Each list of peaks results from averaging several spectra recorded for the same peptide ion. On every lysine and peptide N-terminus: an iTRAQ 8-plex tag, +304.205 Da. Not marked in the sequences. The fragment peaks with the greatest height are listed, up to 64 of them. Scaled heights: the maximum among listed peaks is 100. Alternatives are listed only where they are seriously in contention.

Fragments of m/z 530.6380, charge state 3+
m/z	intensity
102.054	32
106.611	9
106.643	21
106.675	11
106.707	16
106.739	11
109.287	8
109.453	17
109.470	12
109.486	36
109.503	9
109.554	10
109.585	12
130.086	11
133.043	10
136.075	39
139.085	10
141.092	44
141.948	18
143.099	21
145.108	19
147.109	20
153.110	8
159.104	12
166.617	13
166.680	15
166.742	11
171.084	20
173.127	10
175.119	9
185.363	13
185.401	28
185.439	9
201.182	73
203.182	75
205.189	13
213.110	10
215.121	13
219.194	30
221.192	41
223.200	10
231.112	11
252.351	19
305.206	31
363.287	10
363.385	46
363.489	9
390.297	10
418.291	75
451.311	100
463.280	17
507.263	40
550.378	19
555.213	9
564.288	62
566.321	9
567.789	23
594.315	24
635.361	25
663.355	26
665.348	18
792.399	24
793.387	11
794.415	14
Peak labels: y1 +K (451.311); y2 +V (550.378); b2 +SD (507.263); b3 +G (564.288); b4 +V (663.355); b5 +E (792.399); a4 (635.361); imm. E (102.054); cleaved tag (305.206)
First choice: SDGVEFTVK 99%
Modifications: only the fixed ones
Monoisotopic mass: 1588.8922 Da
Bonds covered: 6 of 8

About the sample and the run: The sample was sourced from Arabidopsis thaliana. Ion dissociation was performed by HCD.